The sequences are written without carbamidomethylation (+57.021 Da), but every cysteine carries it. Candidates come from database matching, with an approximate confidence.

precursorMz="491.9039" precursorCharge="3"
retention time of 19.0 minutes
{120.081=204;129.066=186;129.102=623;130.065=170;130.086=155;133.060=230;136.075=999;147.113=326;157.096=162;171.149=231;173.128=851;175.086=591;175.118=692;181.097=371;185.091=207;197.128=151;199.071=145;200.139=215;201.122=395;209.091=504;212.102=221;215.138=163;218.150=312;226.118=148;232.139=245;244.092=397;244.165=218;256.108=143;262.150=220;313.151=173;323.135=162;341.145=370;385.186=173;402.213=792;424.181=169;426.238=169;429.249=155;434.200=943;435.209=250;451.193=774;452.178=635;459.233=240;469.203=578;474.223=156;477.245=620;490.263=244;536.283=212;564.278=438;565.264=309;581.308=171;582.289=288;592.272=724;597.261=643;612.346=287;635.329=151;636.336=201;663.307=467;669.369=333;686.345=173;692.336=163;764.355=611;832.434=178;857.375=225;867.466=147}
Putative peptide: QPDQLQTADGW[Oxidation]AK
Confidence: 75%
Fragment ions: 402.213 [y3-H2O] | 451.193 [b4-H2O] | 592.272 [y5] | 452.178 [b4-NH3] | 129.102 [y1-H2O] | 477.245 [y4] | 764.355 [y7] | 469.203 [b4] | 209.091 [b2-NH3] | 663.307 [y6] | 564.278 [b5-H2O] | 244.092 [int. ADG] | 201.122 [y2-NH3] | 341.145 [b3] | 147.113 [y1] | 218.150 [y2] | 565.264 [b5-NH3] | 582.289 [b5] | 459.233 [y4-H2O] | 200.139 [y2-H2O] | 313.151 [a3] | 692.336 [b6-H2O] | 323.135 [b3-H2O] | 130.086 [y1-NH3] | 226.118 [b2]

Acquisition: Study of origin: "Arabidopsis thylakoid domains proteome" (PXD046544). Material from Arabidopsis thaliana was analysed. Proteins were subjected to digestion with trypsin. Which instrument and fragmentation? Q Exactive and HCD.